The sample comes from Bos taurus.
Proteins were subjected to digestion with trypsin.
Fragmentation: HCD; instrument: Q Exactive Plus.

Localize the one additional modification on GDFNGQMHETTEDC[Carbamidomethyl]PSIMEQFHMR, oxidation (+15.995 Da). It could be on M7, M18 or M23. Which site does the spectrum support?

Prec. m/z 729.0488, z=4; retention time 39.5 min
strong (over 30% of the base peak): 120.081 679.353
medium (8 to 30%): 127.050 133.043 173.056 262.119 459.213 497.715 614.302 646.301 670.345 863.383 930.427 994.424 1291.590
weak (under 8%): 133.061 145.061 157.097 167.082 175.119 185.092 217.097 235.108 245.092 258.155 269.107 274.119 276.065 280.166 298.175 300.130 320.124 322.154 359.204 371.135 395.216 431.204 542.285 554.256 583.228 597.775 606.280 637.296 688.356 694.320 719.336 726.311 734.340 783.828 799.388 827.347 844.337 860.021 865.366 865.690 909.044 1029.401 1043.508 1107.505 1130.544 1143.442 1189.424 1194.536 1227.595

Site assignment: M23 (GDFNGQMHETTEDC[Carbamidomethyl]PSIMEQFHM[Oxidation]R). For y2 at 322.154, y3 at 459.213 and y6 at 863.383, M23 gives a match and placement on M18 gives none. On the basis of y10^2 at 646.301, y6 at 863.383 and y7 at 994.424, the site that fits is M23, not M7.

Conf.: 0.99
Peak annotations:
120.081 immonium F
133.043 immonium C(cam)
145.061 a2
157.097 int. PS-CO
167.082 int. PS-H2O
173.056 b2
175.119 y1
185.092 int. PS
258.155 y2-CH4SO
262.119 int. FN
269.107 int. MH
276.065 int. DC[Carbamidomethyl]
280.166 int. PSI-H2O
298.175 int. PSI
300.130 int. NGQ
320.124 b3
322.154 y2
395.216 y3-CH4SO
431.204 y10^3
459.213 y3
497.715 y7^2
542.285 y4-CH4SO
554.256 y8^2
597.775 y9^2
606.280 y4
614.302 y10-CH4SO^2
637.296 y10-H2O^2
646.301 y10^2
670.345 y5-CH4SO
694.320 y11-CH4SO^2
726.311 y11^2
734.340 y5
783.828 y12^2
799.388 y6-CH4SO
827.347 y20^3
863.383 y6
865.366 y21^3
930.427 y7-CH4SO
994.424 y7
1043.508 y8-CH4SO
1107.505 y8
1130.544 y9-CH4SO
1194.536 y9
1227.595 y10-CH4SO
1291.590 y10